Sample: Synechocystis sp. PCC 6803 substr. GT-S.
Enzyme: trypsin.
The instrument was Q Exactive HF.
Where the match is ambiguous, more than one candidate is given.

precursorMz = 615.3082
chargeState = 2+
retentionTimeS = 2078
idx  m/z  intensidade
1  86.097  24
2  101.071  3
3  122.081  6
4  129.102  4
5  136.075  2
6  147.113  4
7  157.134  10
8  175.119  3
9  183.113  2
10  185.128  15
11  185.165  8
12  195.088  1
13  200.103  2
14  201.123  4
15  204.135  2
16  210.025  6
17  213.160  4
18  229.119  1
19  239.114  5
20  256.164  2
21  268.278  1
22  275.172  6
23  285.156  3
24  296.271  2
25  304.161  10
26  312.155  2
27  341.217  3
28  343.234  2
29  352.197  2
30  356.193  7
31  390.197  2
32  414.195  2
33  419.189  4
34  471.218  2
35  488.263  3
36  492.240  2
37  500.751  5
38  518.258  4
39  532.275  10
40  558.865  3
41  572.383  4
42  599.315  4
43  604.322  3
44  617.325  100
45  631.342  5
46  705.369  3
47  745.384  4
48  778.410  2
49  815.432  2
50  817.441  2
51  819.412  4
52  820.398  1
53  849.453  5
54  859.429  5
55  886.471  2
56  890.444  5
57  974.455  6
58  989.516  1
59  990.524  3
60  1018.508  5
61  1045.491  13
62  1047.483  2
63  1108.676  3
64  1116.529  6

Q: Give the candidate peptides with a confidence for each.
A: IAADNNVLDER (99%)

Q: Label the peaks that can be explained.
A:
- 86.097: Imm-L/I
- 185.128: b2
- 1045.491: y9
- 304.161: y2
- 532.275: y4
- 157.134: a2
- 974.455: y8
- 1116.529: y10
- 859.429: y7
- 631.342: y5
- 745.384: y6
- 419.189: y3
- 175.119: y1
- 256.164: b3

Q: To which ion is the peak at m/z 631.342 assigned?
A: That's y5 at m/z 631.342, in other words the last 5 residues (VLDER), charge 1+.

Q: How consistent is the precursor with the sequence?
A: Calculated m/z: 615.3097; error: -2.4 ppm.

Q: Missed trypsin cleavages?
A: There are none.